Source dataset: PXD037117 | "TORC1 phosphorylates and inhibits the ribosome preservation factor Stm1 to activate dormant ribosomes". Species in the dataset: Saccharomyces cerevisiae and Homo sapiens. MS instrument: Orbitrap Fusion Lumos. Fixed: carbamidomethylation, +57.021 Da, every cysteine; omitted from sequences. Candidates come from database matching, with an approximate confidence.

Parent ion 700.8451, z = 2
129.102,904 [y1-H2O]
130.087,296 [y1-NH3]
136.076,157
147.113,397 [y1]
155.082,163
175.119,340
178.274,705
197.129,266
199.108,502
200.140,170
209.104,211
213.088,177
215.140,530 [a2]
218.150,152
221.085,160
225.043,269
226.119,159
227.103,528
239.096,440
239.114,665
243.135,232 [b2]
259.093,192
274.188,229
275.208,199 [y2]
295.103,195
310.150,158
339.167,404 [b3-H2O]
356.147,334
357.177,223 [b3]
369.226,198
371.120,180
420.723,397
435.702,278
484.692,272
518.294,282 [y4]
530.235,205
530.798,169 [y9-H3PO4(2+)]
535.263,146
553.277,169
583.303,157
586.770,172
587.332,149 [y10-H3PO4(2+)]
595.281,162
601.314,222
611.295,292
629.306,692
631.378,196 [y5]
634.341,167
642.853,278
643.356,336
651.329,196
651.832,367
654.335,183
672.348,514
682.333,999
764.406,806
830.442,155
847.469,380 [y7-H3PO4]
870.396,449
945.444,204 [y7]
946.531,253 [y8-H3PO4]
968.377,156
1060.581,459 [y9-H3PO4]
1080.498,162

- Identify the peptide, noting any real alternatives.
  * ELNVS(+79.97)FINEKK (prob. 99%)